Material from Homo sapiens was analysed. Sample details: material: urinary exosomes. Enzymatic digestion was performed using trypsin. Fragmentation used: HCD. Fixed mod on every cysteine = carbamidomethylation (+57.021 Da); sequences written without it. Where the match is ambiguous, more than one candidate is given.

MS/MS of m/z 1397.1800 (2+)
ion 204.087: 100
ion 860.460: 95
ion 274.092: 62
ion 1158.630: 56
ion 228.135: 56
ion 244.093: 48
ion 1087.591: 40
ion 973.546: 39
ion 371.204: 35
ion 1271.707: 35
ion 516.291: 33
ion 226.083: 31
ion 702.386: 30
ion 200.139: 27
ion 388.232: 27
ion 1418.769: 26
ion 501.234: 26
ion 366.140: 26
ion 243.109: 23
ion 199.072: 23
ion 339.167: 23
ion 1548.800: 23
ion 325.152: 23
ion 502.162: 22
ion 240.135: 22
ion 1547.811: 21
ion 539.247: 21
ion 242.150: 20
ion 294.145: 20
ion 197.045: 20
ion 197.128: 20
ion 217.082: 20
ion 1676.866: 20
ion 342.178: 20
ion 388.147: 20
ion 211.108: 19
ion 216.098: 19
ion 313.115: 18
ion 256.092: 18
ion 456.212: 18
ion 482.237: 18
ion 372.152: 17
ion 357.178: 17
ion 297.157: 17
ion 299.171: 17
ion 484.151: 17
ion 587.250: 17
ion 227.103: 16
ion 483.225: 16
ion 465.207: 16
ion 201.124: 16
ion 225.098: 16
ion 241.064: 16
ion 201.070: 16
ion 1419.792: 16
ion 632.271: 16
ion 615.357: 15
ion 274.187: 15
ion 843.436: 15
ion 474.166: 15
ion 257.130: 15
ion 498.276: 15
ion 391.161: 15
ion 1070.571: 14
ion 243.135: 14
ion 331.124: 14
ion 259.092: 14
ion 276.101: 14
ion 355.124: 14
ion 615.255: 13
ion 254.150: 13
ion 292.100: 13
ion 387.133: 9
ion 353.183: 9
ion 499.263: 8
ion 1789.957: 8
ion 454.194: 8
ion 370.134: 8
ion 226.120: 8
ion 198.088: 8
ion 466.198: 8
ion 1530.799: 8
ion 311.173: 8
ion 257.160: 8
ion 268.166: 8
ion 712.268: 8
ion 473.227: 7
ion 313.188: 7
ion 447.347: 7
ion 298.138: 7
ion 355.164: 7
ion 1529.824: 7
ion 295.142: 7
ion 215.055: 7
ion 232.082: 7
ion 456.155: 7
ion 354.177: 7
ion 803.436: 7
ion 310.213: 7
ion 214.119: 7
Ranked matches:
#1 MGSENLNEQLEEFLANIGTSVQNVR with an M+1 precursor: 0.45
#2 MGSENLN[Deamidated]EQLEEFLANIGTSVQNVR: 0.30
#3 MGSENLNEQ[Deamidated]LEEFLANIGTSVQNVR: 0.15
Matched peaks (best match): 257.160: y2-NH3+; 274.187: y2+; 276.101: b3+; 299.171: LAN internal; 313.115: SEN-H2O internal; 331.124: SEN internal; 339.167: ENL-H2O internal; 342.178: NLN internal; 357.178: ENL internal; 371.204: y3-NH3+; 372.152: NEQ internal; 387.133: b4-H2O+; 388.147: GSEN internal; 388.232: y3+; 498.276: y4-H2O+; 499.263: y4-NH3+; 502.162: b5-NH3+; 516.291: y4+; 615.255: b6-NH3+; 615.357: y5+; 632.271: b6+; 702.386: y6+; 803.436: y7+; 843.436: y8-NH3+; 860.460: y8+; 973.546: y9+; 1070.571: y10-NH3+; 1087.591: y10+; 1158.630: y11+; 1271.707: y12+; 1418.769: y13+; 1529.824: y14-H2O+; 1530.799: y14-NH3+; 1547.811: y14+; 1676.866: y15+; 1789.957: y16+